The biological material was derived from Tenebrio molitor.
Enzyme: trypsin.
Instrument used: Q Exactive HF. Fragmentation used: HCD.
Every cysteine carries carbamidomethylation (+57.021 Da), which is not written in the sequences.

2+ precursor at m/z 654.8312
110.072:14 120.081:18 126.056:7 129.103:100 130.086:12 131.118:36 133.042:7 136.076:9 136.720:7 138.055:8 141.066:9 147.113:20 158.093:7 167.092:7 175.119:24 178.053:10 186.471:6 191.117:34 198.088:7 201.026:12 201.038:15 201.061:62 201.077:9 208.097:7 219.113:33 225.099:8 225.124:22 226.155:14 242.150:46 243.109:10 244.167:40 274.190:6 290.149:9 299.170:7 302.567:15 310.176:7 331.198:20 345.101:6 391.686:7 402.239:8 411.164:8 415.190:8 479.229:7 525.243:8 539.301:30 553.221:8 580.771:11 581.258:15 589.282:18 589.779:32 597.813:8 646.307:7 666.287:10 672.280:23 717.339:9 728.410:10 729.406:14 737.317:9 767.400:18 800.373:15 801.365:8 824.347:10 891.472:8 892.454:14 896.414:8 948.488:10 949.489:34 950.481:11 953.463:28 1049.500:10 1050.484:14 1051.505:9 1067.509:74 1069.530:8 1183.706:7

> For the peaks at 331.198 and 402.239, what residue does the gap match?
The two peaks differ by 71.041; this matches alanine (A), residue mass 71.037.

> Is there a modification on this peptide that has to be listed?
The answer is no.

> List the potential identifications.
IQNGELDHASPK
Certainty: 0.99

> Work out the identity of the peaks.
* 147.113 = y1+
* 244.167 = y2+
* 331.198 = y3+
* 402.239 = y4+
* 539.301 = y5+
* 767.400 = y7+
* 953.463 = y9+
* 1067.509 = y10+
* 242.150 = b2+
* 129.103 = y1-H2O+
* 130.086 = y1-NH3+
* 226.155 = y2-H2O+
* 1049.500 = y10-H2O+
* 1050.484 = y10-NH3+
* 589.282 = y11-H2O++
* 589.779 = y11-NH3++
* 225.124 = b2-NH3+
* 646.307 = parent-NH3++
* 411.164 = internal DHAS
* 110.072 = imm. H

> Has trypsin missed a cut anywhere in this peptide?
The peptide contains none.

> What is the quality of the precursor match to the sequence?
Calc. m/z 654.8308, error +0.7 ppm.

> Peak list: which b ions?
b2.